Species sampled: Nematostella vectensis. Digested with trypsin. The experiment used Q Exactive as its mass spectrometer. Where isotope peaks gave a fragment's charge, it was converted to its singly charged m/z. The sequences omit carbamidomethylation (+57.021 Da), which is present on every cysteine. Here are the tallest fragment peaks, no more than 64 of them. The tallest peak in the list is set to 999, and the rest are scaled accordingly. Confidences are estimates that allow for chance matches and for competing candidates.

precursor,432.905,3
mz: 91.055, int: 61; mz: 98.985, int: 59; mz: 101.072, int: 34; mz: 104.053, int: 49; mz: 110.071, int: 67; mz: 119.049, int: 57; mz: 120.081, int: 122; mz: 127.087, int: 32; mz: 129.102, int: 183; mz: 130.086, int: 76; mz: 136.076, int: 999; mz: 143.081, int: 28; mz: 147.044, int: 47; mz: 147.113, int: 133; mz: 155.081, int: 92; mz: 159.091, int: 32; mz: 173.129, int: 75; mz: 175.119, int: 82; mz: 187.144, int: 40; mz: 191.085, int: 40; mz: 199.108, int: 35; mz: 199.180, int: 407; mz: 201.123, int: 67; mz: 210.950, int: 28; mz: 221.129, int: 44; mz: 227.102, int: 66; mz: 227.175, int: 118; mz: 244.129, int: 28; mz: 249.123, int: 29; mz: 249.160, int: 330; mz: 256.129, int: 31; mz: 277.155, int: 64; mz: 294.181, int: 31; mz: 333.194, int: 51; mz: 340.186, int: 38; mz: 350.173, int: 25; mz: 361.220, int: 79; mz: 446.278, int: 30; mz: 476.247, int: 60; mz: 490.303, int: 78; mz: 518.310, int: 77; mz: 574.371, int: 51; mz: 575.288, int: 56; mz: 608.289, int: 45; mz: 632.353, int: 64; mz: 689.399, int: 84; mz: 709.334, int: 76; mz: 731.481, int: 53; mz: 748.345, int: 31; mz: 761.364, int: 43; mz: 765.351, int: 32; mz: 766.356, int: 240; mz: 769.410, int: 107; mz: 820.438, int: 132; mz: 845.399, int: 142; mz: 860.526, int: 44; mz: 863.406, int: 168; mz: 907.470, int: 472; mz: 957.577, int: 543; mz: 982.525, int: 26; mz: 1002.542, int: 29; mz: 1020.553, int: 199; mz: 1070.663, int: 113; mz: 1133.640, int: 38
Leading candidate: YLLSMDKLWK
Confidence: 0.99
Monoisotopic mass: 1295.6948 Da
Backbone bonds with an ion: 9 of 9
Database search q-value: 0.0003
Measured neutral mass: 1295.693 Da
Assignments:
mz: 91.055, int: 61 ?; mz: 98.985, int: 59 ?; mz: 101.072, int: 34 ?; mz: 104.053, int: 49 imm(M); mz: 110.071, int: 67 ?; mz: 119.049, int: 57 ?; mz: 120.081, int: 122 ?; mz: 127.087, int: 32 ?; mz: 129.102, int: 183 y1-H2O; mz: 130.086, int: 76 y1-NH3; mz: 136.076, int: 999 imm(Y); mz: 143.081, int: 28 ?; mz: 147.044, int: 47 ?; mz: 147.113, int: 133 y1; mz: 155.081, int: 92 ?; mz: 159.091, int: 32 imm(W); mz: 173.129, int: 75 internal LS-CO; mz: 175.119, int: 82 ?; mz: 187.144, int: 40 ?; mz: 191.085, int: 40 ?; mz: 199.108, int: 35 ?; mz: 199.180, int: 407 internal LL-CO; mz: 201.123, int: 67 internal LS; mz: 210.950, int: 28 ?; mz: 221.129, int: 44 ?; mz: 227.102, int: 66 ?; mz: 227.175, int: 118 internal LL; mz: 244.129, int: 28 internal DK; mz: 249.123, int: 29 ?; mz: 249.160, int: 330 a2; mz: 256.129, int: 31 ?; mz: 277.155, int: 64 b2; mz: 294.181, int: 31 ?; mz: 333.194, int: 51 y2; mz: 340.186, int: 38 ?; mz: 350.173, int: 25 ?; mz: 361.220, int: 79 ?; mz: 446.278, int: 30 y3; mz: 476.247, int: 60 ?; mz: 490.303, int: 78 ?; mz: 518.310, int: 77 ?; mz: 574.371, int: 51 y4; mz: 575.288, int: 56 ?; mz: 608.289, int: 45 ?; mz: 632.353, int: 64 ?; mz: 689.399, int: 84 y5; mz: 709.334, int: 76 ?; mz: 731.481, int: 53 ?; mz: 748.345, int: 31 ?; mz: 761.364, int: 43 ?; mz: 765.351, int: 32 ?; mz: 766.356, int: 240 ?; mz: 769.410, int: 107 ?; mz: 820.438, int: 132 y6; mz: 845.399, int: 142 ?; mz: 860.526, int: 44 ?; mz: 863.406, int: 168 ?; mz: 907.470, int: 472 y7; mz: 957.577, int: 543 ?; mz: 982.525, int: 26 ?; mz: 1002.542, int: 29 y8-H2O; mz: 1020.553, int: 199 y8; mz: 1070.663, int: 113 ?; mz: 1133.640, int: 38 y9